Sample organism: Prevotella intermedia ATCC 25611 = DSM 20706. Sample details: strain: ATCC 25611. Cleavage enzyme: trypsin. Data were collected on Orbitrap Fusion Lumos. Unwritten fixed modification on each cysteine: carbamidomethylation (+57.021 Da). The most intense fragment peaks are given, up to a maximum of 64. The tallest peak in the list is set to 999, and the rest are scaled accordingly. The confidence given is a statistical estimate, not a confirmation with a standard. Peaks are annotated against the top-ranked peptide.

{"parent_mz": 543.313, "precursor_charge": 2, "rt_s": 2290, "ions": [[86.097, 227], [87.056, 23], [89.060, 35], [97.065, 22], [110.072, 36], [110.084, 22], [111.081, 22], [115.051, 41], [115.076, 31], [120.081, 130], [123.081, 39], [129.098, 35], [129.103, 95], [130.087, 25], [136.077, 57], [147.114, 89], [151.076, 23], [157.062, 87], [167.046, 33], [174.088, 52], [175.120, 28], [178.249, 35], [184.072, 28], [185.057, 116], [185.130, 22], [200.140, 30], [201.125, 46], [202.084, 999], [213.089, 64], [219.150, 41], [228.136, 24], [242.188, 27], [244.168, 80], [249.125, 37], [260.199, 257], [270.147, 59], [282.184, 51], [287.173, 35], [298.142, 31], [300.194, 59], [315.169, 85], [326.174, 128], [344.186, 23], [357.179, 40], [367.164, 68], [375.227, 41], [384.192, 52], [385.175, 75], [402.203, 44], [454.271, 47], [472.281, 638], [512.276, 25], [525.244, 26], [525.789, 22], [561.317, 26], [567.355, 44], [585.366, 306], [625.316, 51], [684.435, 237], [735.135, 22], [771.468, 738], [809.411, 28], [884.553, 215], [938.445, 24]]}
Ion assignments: y1 147.114, y2 260.199, y3 375.227, y4 472.281, y5 585.366, y6 684.435, y7 771.468, y8 884.553, b2 202.084, b3 315.169, b4 402.203, y1-H2O 129.103, y1-NH3 130.087, y2-H2O 242.188, y4-H2O 454.271, y5-H2O 567.355, b2-H2O 184.072, b2-NH3 185.057, b3-NH3 298.142, b4-H2O 384.192, b4-NH3 385.175, b8-NH3 809.411, a2 174.088, a3 287.173, NI-CO internal 200.140, IS internal 201.125, PD internal 213.089, NI internal 228.136, ISV-H2O internal 282.184, ISV internal 300.194, LPD internal 326.174, imm(L/I) 86.097, imm(N) 87.056
Top candidate: SNISVLPDLK (confidence 0.99)
Backbone bonds with an ion: 8 of 9
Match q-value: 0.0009
Neutral mass: 1084.611 Da
Termini: one end was not made by the enzyme
Stretches of unproven order: S1-N2